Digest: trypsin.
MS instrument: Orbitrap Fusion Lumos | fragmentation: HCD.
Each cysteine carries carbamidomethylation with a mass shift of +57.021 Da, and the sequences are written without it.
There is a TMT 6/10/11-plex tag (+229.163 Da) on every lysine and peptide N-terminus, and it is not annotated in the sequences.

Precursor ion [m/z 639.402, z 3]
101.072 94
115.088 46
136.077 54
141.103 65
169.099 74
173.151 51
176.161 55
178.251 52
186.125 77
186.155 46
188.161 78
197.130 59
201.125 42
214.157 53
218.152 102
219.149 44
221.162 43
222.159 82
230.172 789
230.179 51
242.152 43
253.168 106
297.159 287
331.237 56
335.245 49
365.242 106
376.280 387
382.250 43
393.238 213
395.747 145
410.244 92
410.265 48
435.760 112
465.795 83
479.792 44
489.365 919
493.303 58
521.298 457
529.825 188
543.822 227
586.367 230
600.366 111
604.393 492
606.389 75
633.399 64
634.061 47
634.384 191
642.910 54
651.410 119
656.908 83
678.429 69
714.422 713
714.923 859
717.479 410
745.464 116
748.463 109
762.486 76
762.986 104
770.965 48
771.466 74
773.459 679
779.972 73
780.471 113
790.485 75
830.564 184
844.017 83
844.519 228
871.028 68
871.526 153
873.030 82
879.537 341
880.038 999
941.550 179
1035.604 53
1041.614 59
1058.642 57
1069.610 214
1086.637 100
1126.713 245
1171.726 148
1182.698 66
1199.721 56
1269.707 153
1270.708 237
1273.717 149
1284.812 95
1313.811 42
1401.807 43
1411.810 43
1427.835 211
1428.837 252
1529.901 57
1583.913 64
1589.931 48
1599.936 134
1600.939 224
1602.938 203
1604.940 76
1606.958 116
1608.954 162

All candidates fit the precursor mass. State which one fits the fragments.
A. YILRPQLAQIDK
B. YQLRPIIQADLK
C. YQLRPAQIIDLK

C, namely YQLRPAQIIDLK.

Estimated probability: 0.99
Matched peaks: y2 489.365 | b10^2 isotope 714.923 | tag ion 230.172 | b10^2 714.422 | b4-NH3 773.459 | y3 604.393 | b2 521.298 | y4 717.479 | y1 376.280 | int PAQ 297.159 | b10 isotope 1428.837 | y8 1126.713 | b7^2 543.822 | b7-NH3 1069.610 | b1 393.238 | b10 1427.835 | b3 634.384 | y5 830.564 | b6-NH3 941.550 | a8 1171.726 | b4^2 395.747 | b5-NH3^2 435.760 | b8^2 600.366 | a1 365.242 | y11^2 isotope 762.986 | b7 1086.637 | Imm-Q 101.072 | int PAQI 410.244 | b9^2 656.908 | y11^2 762.486 | a3 606.389 | b4 790.485 | b11^2 isotope 771.466 | int PA 169.099 | b8-NH3 1182.698 | int PA-CO 141.103 | parent-H2O^3 633.399 | a2 493.303 | a7 1058.642 | b8 1199.721 | Imm-Y 136.077 | int QL-CO 214.157 | b11^2 770.965 | b6^2 479.792 | int QL 242.152